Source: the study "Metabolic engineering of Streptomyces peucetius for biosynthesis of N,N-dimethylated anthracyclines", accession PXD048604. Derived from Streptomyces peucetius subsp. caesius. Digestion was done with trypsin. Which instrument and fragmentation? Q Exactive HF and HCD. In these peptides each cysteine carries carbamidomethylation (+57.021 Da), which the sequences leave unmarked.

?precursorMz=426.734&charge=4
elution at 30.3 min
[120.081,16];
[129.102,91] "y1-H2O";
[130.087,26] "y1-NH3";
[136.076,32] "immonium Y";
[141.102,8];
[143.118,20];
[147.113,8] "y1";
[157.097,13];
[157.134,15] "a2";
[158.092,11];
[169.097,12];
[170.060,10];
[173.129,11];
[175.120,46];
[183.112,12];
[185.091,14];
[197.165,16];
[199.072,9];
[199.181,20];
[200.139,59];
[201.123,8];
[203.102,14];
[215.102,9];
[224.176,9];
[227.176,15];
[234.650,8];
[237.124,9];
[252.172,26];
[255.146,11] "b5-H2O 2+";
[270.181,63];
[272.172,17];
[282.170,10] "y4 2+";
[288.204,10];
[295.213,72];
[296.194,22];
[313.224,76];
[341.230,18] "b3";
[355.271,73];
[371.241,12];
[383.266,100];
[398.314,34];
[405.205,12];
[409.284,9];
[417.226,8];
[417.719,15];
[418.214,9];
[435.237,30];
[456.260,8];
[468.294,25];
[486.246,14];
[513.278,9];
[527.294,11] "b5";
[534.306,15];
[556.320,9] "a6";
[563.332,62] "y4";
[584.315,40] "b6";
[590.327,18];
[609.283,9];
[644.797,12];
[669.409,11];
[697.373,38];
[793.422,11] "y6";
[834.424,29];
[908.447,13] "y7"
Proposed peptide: ALRAN(deam)GIVDTEPYRK (98%)
Monoisotopic mass: 1702.9002 Da; Explained intensity: 24%; Cleavages seen: 7 of 14; Taxon: Streptomyces peucetius; Residues the ladder does not order: A1-R3, A4-N5, I7-V8, T10-E11, P12-R14